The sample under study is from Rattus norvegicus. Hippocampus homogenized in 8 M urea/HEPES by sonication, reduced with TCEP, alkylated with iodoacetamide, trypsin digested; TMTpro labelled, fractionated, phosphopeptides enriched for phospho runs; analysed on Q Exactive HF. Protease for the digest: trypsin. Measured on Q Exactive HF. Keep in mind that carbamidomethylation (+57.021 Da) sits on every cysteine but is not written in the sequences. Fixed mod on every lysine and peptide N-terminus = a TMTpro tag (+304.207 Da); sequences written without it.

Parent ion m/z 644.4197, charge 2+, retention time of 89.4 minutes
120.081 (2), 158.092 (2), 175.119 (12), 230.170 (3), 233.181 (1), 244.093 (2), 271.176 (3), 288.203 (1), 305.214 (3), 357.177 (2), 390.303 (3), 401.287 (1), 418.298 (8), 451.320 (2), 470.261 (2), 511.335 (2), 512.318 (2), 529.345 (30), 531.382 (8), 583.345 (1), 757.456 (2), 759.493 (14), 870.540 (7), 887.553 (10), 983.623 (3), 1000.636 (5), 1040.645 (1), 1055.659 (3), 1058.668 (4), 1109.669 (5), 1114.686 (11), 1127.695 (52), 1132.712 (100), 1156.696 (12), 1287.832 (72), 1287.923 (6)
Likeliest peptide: LLIDQLIR (prob. 99%)
Mods: only the fixed ones | Cleavages seen: 6 of 7 | Neutral mass: 1286.825 Da
Fragment matches: y1-NH3+ at 158.092 | y1+ at 175.119 | y2-NH3+ at 271.176 | y2+ at 288.203 | whole tag at 305.214 | int IDQ at 357.177 | a1+ at 390.303 | y3+ at 401.287 | b1+ at 418.298 | int LIDQ at 470.261 | y4-H2O+ at 511.335 | y4-NH3+ at 512.318 | y4+ at 529.345 | b2+ at 531.382 | y6+ at 757.456 | b4+ at 759.493 | y7+ at 870.540 | b5+ at 887.553 | b6+ at 1000.636 | p+ at 1287.832